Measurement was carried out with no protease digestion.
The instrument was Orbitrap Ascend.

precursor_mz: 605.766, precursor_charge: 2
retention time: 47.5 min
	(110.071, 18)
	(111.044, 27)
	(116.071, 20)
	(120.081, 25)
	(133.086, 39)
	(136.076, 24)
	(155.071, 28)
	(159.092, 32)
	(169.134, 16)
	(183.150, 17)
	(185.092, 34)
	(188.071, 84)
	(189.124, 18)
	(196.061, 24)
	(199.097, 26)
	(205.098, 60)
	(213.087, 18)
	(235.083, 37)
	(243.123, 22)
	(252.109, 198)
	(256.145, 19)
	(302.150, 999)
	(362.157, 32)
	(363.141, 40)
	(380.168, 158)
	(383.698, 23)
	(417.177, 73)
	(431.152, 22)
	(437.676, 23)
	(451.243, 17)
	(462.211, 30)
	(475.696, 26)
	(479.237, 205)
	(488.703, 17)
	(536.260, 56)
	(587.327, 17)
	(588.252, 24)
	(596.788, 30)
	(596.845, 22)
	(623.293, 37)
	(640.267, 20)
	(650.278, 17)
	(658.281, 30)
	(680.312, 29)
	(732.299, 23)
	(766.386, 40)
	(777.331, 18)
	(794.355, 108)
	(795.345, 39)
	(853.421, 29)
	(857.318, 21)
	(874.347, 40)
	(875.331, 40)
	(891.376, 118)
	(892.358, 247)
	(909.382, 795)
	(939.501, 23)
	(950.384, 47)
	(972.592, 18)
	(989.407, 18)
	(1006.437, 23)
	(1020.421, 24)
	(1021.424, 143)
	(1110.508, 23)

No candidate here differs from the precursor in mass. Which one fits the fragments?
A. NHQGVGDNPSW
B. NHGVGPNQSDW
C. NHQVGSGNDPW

NHQVGSGNDPW, candidate C. How many b and y ions does each candidate match? 5 for A, 3 for B and 13 for C.

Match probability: 0.99
What each peak is:
ion	m/z
imm. H	110.071
imm. W	159.092
DP-CO internal	185.092
y1	205.098
DP internal	213.087
b2-NH3	235.083
b2	252.109
y2	302.150
b3-H2O	362.157
b3-NH3	363.141
b3	380.168
y3	417.177
a4	451.243
b4-NH3	462.211
b4	479.237
b5	536.260
b6	623.293
b7	680.312
y7	732.299
b8-NH3	777.331
b8	794.355
b9-H2O	891.376
b9-NH3	892.358
b9	909.382
b10-NH3	989.407
b10	1006.437